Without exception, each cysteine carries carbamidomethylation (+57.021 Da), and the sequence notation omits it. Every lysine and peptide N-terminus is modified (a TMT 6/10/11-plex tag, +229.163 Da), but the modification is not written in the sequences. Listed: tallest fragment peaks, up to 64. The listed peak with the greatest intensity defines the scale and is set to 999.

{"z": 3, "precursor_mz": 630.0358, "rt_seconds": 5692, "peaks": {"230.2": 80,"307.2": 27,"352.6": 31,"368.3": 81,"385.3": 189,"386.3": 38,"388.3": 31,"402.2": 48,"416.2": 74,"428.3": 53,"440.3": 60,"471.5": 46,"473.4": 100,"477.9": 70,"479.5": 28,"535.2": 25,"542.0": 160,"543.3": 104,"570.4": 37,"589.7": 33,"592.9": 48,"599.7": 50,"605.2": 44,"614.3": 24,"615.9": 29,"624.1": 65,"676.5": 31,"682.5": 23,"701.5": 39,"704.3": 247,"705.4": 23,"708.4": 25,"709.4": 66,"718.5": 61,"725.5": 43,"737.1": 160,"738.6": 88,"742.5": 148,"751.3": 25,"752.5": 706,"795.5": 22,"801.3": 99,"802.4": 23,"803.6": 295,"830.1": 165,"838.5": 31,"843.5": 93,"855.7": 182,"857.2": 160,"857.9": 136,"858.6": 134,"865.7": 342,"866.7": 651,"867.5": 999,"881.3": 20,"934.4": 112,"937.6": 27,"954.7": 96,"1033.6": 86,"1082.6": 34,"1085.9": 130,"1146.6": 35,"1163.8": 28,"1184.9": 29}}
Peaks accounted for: 385.3 y3 +PLR, 742.5 y4 +K, 855.7 y5 +L, 954.7 y6 +V, 477.9 y6++, 1085.9 y7 +M, 543.3 y7++, 1184.9 y8 +V, 592.9 y8++, 708.4 y10++ +CA, 737.1 y11++ +G, 416.2 b2 +GE, 473.4 b3 +G, 704.3 b5 +CA, 803.6 b6 +V, 934.4 b7 +M, 1033.6 b8 +V, 1146.6 b9 +L, 752.5 b10++ +K, 801.3 b11++ +P, 857.9 b12++ +L, 368.3 y3-NH3, 388.3 a2, 386.3 y3 isotope, 705.4 b5 isotope
Proposed sequence: GEGCAVMVLKPLR
Match confidence: very strong
Monoisotopic mass: 1887.0840 Da
Precursor error: +0.8 ppm
Explained intensity: 45%
Backbone bonds with an ion: 10 of 12
Precursor neutral mass: 1887.086 Da

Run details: Taxonomy: Paratrimastix pyriformis. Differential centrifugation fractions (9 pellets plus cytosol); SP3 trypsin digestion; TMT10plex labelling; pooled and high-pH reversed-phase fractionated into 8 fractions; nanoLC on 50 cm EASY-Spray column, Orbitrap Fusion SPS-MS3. Sample details: material: cells; tmt channels: differential centrifugation subcellular fractions (LOPIT). Peptides were produced with trypsin as the protease. Mass spectrometer Orbitrap Fusion, fragmentation CID. Expect fragment mass errors of up to 0.5 m/z.